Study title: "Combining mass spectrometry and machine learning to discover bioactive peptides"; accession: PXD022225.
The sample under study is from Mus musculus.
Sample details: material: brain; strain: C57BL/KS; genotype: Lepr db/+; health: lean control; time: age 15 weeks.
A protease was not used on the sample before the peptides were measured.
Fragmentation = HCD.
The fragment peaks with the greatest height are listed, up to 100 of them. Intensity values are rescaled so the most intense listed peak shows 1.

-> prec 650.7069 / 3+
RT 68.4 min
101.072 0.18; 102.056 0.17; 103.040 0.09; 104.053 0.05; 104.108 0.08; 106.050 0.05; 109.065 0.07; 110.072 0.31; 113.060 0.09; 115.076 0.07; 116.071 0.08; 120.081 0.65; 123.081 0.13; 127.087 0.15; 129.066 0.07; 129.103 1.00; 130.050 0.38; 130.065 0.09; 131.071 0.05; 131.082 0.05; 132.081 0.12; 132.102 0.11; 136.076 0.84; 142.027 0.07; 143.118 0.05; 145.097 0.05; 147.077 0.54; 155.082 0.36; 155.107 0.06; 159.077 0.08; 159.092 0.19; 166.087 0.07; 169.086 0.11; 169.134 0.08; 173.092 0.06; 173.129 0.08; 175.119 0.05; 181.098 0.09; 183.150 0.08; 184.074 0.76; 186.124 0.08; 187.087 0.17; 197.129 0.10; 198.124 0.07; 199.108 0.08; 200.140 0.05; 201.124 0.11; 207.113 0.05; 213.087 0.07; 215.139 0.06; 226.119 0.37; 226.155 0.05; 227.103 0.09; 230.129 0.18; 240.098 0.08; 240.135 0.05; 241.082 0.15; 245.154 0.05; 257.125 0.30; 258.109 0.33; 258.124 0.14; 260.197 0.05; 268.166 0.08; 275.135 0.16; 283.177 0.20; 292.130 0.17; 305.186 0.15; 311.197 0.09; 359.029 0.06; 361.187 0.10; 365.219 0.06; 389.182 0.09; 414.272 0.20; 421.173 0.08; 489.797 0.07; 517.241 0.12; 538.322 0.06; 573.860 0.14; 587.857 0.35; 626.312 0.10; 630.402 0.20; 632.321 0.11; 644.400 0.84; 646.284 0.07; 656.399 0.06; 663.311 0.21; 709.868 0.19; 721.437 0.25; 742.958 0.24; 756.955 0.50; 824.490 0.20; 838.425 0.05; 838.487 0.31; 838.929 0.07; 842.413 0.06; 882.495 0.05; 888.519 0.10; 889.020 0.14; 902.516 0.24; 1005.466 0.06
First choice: DRRPGIIVAPVLPGAYQQ (confidence 90%)
Modified residues: none | Elemental formula: C88H144N26O24 | Error: +7.3 ppm | Intensity explained: 40% | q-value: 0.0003 | Protein: LIM zinc-binding domain-containing Nebulette (Nebl, Q9DC07) | Organism: Mus musculus | Neutral mass: 1949.099 Da | Residues whose order the peaks leave open: D1-A9, P13-G14
Annotation: 101.072 Q immonium; 129.066 y_1-H2O+; 130.050 y_1-NH3+; 136.076 Y immonium; 147.077 y_1+; 226.119 internal-PGA; 257.125 y_2-H2O+; 258.109 y_2-NH3+; 268.166 internal-PGI; 275.135 y_2+; 292.130 internal-GAY; 389.182 internal-PGAY; 421.173 y_3-NH3+; 489.797 b_9++; 517.241 internal-PGAYQ; 538.322 b_10++; 587.857 b_11++; 644.400 b_12++; 646.284 y_6-NH3+; 663.311 y_6+; 721.437 b_14++; 756.955 b_15++; 838.487 b_16++; 902.516 b_17++